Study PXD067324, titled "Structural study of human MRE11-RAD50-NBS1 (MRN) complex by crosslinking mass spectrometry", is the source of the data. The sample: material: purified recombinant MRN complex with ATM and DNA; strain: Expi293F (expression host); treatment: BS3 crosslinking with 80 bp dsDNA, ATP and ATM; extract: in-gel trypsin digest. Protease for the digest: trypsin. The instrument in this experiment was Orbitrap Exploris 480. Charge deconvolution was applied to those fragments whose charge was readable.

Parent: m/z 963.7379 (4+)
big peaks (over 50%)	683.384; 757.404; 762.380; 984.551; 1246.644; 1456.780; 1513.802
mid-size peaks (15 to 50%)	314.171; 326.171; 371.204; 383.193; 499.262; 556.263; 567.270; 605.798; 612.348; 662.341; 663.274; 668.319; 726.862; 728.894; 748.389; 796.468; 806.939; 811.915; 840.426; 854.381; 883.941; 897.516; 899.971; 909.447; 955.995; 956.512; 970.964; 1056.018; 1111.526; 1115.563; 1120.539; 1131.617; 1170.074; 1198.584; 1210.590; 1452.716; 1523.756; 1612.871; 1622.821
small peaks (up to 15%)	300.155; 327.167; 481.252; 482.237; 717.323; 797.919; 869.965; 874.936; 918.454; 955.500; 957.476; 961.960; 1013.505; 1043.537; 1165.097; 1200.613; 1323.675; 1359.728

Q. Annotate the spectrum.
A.
- internal-EAV, 300.155
- internal-LEA, 314.171
- internal-PID, 326.171
- y(3), 371.204
- internal-EVGP, 383.193
- y(4)-H2O, 481.252
- y(4)-NH3, 482.237
- y(4), 499.262
- b(10)++, 556.263
- b(5), 567.270
- b(11)++, 605.798
- y(5), 612.348
- b(12)++, 662.341
- b(6), 668.319
- y(6), 683.384
- b(13)++, 726.862
- y(13)++, 728.894
- y(14)++, 757.404
- b(14)++, 762.380
- y(7), 796.468
- y(15)++, 806.939
- b(15)++, 811.915
- b(16)++, 840.426
- b(8), 854.381
- b(17)-H2O++, 874.936
- b(17)++, 883.941
- y(8), 897.516
- y(17)++, 899.971
- y(18)++, 956.512
- b(18)-H2O++, 961.960
- b(18)++, 970.964
- y(9), 984.551
- y(19)++, 1043.537
- b(20)++, 1056.018
- b(10), 1111.526
- y(21)++, 1115.563
- b(21)++, 1120.539
- y(10), 1131.617
- y(22)++, 1165.097
- b(22)++, 1170.074
- b(23)++, 1198.584
- y(23)++, 1200.613
- b(11), 1210.590
- y(11), 1246.644
- b(12), 1323.675
- y(12), 1359.728
- b(13), 1452.716
- y(13), 1456.780
- y(14), 1513.802
- b(14), 1523.756
- y(15), 1612.871
- b(15), 1622.821

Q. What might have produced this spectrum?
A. MAINHTGEKEVLEAVGSC[+71.0371]LGEVGPIDFSTIAIQHSK
Est. probability: 0.90

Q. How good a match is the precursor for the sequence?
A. The theoretical value, m/z 963.7381, yields a relative error of -0.2 ppm.

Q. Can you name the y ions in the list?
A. y3, y4, y5, y6, y7, y8, y9, y10, y11, y12, y13, y14, y15, y17, y18, y19, y21, y22 and y23.

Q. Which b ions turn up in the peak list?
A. b5, b6, b8, b10, b11, b12, b13, b14, b15, b16, b17, b18, b20, b21, b22 and b23.

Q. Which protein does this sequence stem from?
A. Serine-protein kinase ATM (ATM, Q13315), residues 1657 to 1692.